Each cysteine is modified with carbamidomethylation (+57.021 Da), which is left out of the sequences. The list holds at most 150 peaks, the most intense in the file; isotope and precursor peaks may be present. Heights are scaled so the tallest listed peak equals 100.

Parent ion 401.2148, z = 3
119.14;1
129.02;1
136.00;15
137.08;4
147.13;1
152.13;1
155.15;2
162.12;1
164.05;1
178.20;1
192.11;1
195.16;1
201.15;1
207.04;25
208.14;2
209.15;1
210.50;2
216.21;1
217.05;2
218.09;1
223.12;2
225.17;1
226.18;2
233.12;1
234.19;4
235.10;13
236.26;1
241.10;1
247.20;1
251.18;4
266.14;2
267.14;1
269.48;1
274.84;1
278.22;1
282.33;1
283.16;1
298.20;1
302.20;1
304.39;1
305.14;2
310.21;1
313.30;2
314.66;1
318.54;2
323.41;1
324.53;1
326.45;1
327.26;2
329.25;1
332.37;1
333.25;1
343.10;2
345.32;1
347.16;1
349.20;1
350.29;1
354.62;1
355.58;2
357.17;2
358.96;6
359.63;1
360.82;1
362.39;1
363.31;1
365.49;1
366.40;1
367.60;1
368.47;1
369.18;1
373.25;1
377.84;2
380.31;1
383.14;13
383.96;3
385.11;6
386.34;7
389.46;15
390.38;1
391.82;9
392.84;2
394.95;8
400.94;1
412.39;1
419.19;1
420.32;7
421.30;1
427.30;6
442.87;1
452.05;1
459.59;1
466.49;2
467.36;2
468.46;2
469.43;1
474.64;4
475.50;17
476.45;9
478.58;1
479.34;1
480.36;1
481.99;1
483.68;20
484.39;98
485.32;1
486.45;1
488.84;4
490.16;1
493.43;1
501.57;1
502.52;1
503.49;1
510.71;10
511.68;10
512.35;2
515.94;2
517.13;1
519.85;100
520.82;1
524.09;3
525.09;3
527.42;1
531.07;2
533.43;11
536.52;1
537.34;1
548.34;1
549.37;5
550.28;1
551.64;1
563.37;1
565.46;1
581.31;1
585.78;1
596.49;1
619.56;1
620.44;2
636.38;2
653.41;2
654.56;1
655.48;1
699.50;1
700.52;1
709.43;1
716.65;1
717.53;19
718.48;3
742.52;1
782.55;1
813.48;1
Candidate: YANK[+8.0142]PAEGHAK[+8.0142] 99%
Precursor mass error: +0.3 ppm
Protein: Large ribosomal subunit protein uL3 (rplC, A6QJ92)
Protein's organism: Staphylococcus aureus
Measured neutral mass: 1200.623 Da
Peak annotations: 136.00 = immonium Y, 207.04 = a2, 235.10 = b2, 383.14 = b7-H2O++ or b7-NH3++, 391.82 = b7++, 427.30 = y8++, 475.50 = y9-H2O++, 484.39 = y9++, 488.84 = b9++, 519.85 = y10++, 549.37 = y5, 550.28 = y5 isotope, 620.44 = y6, 717.53 = y7, 718.48 = y7 isotope

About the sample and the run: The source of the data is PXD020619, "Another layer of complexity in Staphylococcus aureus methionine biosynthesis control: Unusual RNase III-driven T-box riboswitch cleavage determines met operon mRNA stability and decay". The sample derives from Staphylococcus aureus subsp. aureus str. Newman. The digestion used trypsin. MS2 fragmentation method: CID. MS2 resolution: low (0.5 m/z tolerance).